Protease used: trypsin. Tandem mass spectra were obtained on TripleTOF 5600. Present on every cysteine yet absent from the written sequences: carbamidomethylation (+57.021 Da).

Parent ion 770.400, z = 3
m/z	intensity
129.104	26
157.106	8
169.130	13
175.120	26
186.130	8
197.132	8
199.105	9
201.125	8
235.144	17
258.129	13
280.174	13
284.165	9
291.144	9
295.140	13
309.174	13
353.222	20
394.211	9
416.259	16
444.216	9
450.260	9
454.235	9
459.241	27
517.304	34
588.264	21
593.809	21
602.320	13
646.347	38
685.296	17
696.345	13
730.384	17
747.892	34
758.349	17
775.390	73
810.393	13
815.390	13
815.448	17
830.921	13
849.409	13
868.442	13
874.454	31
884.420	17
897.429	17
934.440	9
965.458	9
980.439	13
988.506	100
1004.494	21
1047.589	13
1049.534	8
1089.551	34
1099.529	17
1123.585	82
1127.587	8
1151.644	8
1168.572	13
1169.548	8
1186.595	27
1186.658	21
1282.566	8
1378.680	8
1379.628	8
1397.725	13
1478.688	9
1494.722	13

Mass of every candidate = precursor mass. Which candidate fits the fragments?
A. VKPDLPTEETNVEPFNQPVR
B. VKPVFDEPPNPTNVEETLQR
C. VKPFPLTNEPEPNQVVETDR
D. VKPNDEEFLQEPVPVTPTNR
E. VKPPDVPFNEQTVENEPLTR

B, sequence VKPVFDEPPNPTNVEETLQR.

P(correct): 99%
Annotated peaks:
988.506 → y8
1123.585 → b10
775.390 → y6
646.347 → y5
517.304 → y4
1089.551 → y9
747.892 → y13++
874.454 → y7
1186.595 → y10
175.120 → y1
588.264 → int(PVFDE)
593.809 → y10++
416.259 → y3
1397.725 → y12
199.105 → int(PT)
934.440 → y16-H2O++